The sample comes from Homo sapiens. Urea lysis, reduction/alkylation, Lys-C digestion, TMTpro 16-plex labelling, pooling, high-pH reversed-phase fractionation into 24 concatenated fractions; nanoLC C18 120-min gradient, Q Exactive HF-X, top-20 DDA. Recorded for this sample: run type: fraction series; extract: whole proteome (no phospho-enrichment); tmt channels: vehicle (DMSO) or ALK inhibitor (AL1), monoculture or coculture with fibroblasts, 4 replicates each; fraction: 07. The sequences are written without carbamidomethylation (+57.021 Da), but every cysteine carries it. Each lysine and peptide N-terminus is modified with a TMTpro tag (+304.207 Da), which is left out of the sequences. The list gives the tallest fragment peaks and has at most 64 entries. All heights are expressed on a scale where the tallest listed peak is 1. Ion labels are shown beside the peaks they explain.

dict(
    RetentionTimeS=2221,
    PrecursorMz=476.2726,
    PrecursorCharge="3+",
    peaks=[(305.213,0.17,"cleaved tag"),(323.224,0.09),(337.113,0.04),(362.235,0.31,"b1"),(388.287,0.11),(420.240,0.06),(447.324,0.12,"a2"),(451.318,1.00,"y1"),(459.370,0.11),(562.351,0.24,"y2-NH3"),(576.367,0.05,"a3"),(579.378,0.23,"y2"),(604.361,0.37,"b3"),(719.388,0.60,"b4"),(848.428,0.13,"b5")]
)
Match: GLEDEQK
Estimated confidence: 0.98
PTMs: only the fixed ones
Elemental formula: C49[13C]14H105N11[15N]4O21
Monoisotopic mass: 1425.7961 Da
Share of listed intensity explained: 89%
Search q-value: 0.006
Precursor neutral mass: 1425.796 Da
Stretches of unproven order: L2-E3